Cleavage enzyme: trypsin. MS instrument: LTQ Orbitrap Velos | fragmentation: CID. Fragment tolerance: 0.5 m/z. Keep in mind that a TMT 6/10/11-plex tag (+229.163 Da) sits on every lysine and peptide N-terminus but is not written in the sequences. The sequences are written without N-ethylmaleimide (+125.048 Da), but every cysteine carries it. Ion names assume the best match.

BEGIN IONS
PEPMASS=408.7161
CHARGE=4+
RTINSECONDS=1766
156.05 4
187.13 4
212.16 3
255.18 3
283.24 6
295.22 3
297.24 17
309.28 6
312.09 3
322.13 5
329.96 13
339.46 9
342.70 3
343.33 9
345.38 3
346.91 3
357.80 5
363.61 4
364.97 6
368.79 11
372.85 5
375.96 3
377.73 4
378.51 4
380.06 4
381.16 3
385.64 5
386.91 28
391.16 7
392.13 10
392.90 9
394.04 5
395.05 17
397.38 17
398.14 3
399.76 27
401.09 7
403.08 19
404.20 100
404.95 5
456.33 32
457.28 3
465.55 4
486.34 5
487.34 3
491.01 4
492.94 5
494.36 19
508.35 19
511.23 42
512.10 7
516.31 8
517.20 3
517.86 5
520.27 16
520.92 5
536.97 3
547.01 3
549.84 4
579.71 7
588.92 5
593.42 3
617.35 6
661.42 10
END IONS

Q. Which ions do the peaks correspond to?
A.
m/z 297.24: b3++
m/z 339.46: b6+++
m/z 343.33: b1
m/z 368.79: y5-H2O++
m/z 397.38: y6-H2O++
m/z 403.08: y2
m/z 404.20: precursor-H2O++++
m/z 456.33: b2
m/z 457.28: b2 isotope
m/z 508.35: b6++
m/z 511.23: y7-H2O++
m/z 516.31: y3
m/z 517.20: y3 isotope
m/z 520.27: y7++
m/z 593.42: b3
m/z 617.35: y4

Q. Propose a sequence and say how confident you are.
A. LLHCGHTICR
Confidence in the match: 99%

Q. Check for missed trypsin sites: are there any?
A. Missed cleavages: none.